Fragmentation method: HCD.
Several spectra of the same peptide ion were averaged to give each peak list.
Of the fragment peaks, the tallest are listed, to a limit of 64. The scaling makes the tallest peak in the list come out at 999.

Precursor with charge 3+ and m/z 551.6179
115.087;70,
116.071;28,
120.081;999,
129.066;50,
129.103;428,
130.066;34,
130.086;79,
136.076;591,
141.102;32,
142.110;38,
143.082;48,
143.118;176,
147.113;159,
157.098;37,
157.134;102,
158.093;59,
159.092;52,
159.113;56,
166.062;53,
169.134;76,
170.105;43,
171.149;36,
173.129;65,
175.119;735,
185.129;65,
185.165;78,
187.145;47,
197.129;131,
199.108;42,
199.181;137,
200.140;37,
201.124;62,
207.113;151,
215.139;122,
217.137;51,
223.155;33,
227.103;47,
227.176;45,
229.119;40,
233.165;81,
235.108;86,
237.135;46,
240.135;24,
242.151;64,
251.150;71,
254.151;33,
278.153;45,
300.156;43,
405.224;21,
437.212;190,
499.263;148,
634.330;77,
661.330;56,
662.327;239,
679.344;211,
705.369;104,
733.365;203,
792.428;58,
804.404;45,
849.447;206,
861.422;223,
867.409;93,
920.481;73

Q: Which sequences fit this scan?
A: RDVAGYAAGLELFDR (0.99)

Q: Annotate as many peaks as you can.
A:
| m/z | ion |
|---|---|
| 175.119 | y1 |
| 437.212 | y3 |
| 679.344 | y5 |
| 792.428 | y6 |
| 849.447 | y7 |
| 920.481 | y8 |
| 499.263 | b5 |
| 662.327 | b6 |
| 733.365 | b7 |
| 804.404 | b8 |
| 861.422 | b9 |
| 158.093 | y1-NH3 |
| 661.330 | y5-H2O |
| 634.330 | a6 |
| 705.369 | a7 |
| 115.087 | int AA-CO |
| 129.066 | int AG |
| 143.082 | int AA |
| 207.113 | int YA-CO |
| 235.108 | int YA |
| 242.151 | int AGL |
| 300.156 | int GLE |
| 120.081 | imm(F) |
| 136.076 | imm(Y) |

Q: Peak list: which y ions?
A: y1, y3, y5, y6, y7 and y8.